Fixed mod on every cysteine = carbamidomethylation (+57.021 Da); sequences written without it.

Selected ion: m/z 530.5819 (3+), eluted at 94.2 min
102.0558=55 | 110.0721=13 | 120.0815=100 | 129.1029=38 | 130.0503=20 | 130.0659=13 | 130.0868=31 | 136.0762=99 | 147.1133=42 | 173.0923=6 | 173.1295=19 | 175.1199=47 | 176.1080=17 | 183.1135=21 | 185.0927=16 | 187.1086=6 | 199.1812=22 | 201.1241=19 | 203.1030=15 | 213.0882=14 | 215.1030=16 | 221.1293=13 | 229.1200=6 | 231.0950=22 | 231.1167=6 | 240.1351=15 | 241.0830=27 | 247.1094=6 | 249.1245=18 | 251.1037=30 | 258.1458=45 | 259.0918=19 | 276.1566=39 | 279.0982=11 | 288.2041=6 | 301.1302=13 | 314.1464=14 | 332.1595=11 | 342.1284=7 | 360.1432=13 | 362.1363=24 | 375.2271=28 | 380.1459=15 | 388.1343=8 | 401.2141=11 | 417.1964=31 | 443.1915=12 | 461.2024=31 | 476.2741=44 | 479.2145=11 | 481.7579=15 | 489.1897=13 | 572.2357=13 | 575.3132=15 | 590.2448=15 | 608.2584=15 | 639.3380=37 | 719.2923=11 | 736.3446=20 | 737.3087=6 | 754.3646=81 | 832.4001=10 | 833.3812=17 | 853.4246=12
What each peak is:
102.0558	imm. E
120.0815	imm. F
129.1029	y1-H2O
130.0868	y1-NH3
136.0762	imm. Y
147.1133	y1
173.1295	internal TV-CO
183.1135	internal TV-H2O
185.0927	internal TT-H2O
187.1086	internal VD-CO
201.1241	internal TV
203.1030	internal TT
215.1030	internal VD
221.1293	a2
229.1200	internal EV
231.1167	b2-H2O
241.0830	internal EE-H2O
249.1245	b2
251.1037	internal DY-CO
258.1458	y2-H2O
259.0918	internal EE
276.1566	y2
279.0982	internal DY
332.1595	b3-H2O
342.1284	internal TEE-H2O
360.1432	internal TEE
362.1363	internal DYT-H2O
375.2271	y3
380.1459	internal DYT
388.1343	internal EEE
461.2024	b4-H2O
476.2741	y4
479.2145	b4
590.2448	b5-H2O
608.2584	b5
639.3380	y5
719.2923	b6-H2O
737.3087	b6
754.3646	y6
Suggested sequence: FTTEEEVDYTVEK
Chance of being right: 0.99
Not ruled out: n/a
Modified residues: none
Molecular formula: C70H104N14O28
Taxon: Homo sapiens

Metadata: Biological source: Homo sapiens. The digestion used trypsin. Fragmentation method: HCD.